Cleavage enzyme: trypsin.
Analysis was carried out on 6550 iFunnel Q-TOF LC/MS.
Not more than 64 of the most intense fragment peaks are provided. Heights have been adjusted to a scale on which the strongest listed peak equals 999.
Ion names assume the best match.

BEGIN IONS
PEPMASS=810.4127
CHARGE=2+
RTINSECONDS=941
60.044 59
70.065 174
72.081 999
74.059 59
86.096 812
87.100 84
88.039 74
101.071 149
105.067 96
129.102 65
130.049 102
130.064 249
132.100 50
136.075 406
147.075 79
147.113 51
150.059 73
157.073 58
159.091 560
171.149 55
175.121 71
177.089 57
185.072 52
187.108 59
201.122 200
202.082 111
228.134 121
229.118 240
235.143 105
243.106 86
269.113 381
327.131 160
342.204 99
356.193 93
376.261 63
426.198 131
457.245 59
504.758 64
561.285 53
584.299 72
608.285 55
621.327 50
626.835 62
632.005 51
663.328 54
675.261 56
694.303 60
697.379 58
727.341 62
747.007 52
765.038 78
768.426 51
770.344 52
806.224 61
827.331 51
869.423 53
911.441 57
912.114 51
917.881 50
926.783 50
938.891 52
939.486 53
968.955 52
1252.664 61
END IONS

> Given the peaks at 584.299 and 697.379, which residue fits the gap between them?
Difference 113.080, in line with leucine or isoleucine (L/I) (residue mass 113.084).

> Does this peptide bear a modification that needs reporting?
No modifications to list.

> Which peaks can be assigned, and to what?
60.044  S immonium
70.065  P immonium
72.081  V immonium
74.059  T immonium
86.096  L/I immonium
87.100  L/I immonium M+1
88.039  a1
101.071  Q immonium
136.075  Y immonium
201.122  a2
228.134  internal-LN
229.118  b2
243.106  internal-NQ
269.113  y2
327.131  internal-PND
342.204  b3
356.193  internal-LNQ
426.198  internal-PNDV
584.299  b5
626.835  b11²⁺
694.303  y6
697.379  b6
1252.664  b11

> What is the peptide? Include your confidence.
{"DILNQITKPNDVYS": "90%"}

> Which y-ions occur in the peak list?
y2 and y6.

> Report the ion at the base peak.
m/z 72.081 is assigned as V immonium, that is, the immonium ion of valine.